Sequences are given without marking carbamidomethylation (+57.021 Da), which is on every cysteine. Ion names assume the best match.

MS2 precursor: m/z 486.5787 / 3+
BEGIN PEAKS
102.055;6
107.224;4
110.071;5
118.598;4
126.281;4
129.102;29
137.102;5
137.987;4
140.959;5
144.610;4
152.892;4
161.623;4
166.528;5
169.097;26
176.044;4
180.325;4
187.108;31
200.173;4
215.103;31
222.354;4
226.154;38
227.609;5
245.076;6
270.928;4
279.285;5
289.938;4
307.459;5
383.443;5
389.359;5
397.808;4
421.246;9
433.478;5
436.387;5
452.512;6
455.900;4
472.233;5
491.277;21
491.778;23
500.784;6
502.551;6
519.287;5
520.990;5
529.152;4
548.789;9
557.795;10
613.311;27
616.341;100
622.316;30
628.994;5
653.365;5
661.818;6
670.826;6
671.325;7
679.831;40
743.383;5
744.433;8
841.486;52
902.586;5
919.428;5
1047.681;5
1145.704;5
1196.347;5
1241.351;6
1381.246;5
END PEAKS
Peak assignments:
519.287 y(5)
616.341 y(6) +P
744.433 y(7) +K
841.486 y(8) +P
421.246 y(8)(2+)
557.795 y(11)(2+) +N(+0.98)GT
622.316 y(12)(2+) +E
679.831 y(13)(2+) +D
215.103 b(2) +VD
491.277 y(10)-18(2+)
548.789 y(11)-18(2+)
613.311 y(12)-18(2+)
670.826 y(13)-18(2+)
187.108 a(2)
226.154 int(PK)
245.076 int(DE)
102.055 imm(E)
491.778 y(10)-18(2+) 13C
671.325 y(13)-18(2+) 13C
Sequences that fit: {"VDEN(+0.98)GTPKPSSLGR": "90%"}
Modified residues: deamidation on N4; Elemental formula: C60H100N18O24; Calculated mass: 1456.7158 Da; Mass error: -1.0 ppm; Cleavages seen: 7 of 13; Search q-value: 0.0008; From protein: Lectin (LE1, P05046); Position in protein: 69-82; Stretches of unproven order: N4-T6, S10-R14

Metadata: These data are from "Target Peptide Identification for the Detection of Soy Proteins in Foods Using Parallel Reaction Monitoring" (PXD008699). Origin (species): Glycine max. Sample details: material: seed (soy ingredient); extract: Tris-HCl urea DTT PVPP buffer, tryptic digest. Digestion was done with trypsin. Run on Q Exactive, fragmented with HCD.